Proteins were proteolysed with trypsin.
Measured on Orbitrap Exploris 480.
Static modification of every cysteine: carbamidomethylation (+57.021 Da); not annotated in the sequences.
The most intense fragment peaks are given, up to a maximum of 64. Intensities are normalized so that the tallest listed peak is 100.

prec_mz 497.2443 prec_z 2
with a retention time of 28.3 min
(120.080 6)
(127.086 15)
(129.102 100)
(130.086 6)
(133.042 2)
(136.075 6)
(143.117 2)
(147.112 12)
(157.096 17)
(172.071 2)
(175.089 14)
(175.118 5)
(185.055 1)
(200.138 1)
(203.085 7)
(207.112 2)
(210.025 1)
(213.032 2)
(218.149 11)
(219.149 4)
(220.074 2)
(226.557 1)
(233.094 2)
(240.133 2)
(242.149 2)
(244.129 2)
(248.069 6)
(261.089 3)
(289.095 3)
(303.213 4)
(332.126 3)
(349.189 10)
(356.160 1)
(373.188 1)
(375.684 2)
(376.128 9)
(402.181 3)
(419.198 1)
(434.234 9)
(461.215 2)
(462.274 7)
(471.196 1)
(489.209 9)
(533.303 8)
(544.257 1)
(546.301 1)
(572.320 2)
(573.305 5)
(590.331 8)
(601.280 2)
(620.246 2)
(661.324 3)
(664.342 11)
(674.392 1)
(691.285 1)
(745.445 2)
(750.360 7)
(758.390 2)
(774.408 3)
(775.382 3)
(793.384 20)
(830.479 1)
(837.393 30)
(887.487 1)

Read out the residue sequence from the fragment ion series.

For precursor m/z 497.2443 and charge 2+: neutral mass 992.474 Da.

Series: y; read from: C-terminus; start: water plus a proton (19.018):
y1 147.112: +128.094 = K
y2 218.149: +71.037 = A
y3 349.189: +131.040 = M
y4 462.274: +113.085 = L/I
y5 590.331: +128.057 = Q
y6 750.360: +160.029 = C(+57.02)
y7 837.393: +87.033 = S
The gap from the last y ion to the whole peptide (MH+) is 156.09, which corresponds to a gap that may be R, or G + V (this step gives no order)

In the b series, reading runs from the N-terminus and begins at a proton (1.007):
b 157.096: +156.089 = a gap that may be R, or G + V (this step gives no order)
b 244.129: +87.033 = S

So far the sequence reads [gap 156.089]SCQLMAK, with masses in place of the unread parts. Any L could be I.

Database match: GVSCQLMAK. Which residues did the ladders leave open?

156.089: GV, 156.090 by calculation
Peptide mass: 992.478 Da (calculated).

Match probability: 0.99
Fragment annotation: 147.112: y1, 218.149: y2, 349.189: y3, 462.274: y4, 590.331: y5, 750.360: y6, 375.684: y6²⁺, 837.393: y7, 419.198: y7²⁺, 157.096: b2, 244.129: b3, 130.086: y1-NH3, 200.138: y2-H2O, 573.305: y5-NH3, 129.102: a2, 175.089: internal MA-CO, 203.085: internal MA, 220.074: internal SC-CO, 242.149: internal QL, 248.069: internal SC, 289.095: internal CQ, 373.188: internal QLM, 376.128: internal SCQ, 402.181: internal CQL, 489.209: internal SCQL, 133.042: imm C(cam)